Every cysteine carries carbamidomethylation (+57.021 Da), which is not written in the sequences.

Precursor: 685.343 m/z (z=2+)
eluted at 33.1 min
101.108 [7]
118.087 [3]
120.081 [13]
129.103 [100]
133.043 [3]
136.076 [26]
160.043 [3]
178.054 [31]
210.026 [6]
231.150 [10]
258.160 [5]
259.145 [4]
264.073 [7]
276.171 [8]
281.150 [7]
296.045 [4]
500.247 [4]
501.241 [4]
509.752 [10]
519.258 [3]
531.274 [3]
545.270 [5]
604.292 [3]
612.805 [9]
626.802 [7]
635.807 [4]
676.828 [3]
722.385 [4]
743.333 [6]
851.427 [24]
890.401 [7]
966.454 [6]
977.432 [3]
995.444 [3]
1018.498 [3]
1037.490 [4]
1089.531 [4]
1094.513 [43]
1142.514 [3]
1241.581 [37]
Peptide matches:
#1 KFGADERVDAYV: high
Modifications: none
Calculated monoisotopic mass: 1368.6674 Da
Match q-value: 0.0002
Stretches of unproven order: R7-D9
Peak annotations: 118.087 = y1 | 281.150 = y2 | 722.385 = y6 | 851.427 = y7 | 966.454 = y8 | 1037.490 = y9 | 1094.513 = y10 | 1241.581 = y11 | 276.171 = b2 | 519.258 = b5 | 1018.498 = b9 | 509.752 = b9^2+ | 1089.531 = b10 | 545.270 = b10^2+ | 626.802 = b11^2+ | 258.160 = b2-H2O | 259.145 = b2-NH3 | 501.241 = b5-H2O | 101.108 = a1 | 676.828 = precursor-NH3^2+ | 500.247 = internal-DERV | 120.081 = immonium F | 136.076 = immonium Y

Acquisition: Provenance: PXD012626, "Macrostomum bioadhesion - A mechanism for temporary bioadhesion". The sample is from Macrostomum lignano. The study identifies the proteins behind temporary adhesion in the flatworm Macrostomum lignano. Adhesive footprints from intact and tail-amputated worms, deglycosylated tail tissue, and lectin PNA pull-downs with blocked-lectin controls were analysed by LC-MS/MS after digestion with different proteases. Recorded for this sample: strain: DV1; material: tail tissue; extract: deglycosylated. The digest was prepared with Lys-N. Fragmentation by HCD; spectra measured on Q Exactive.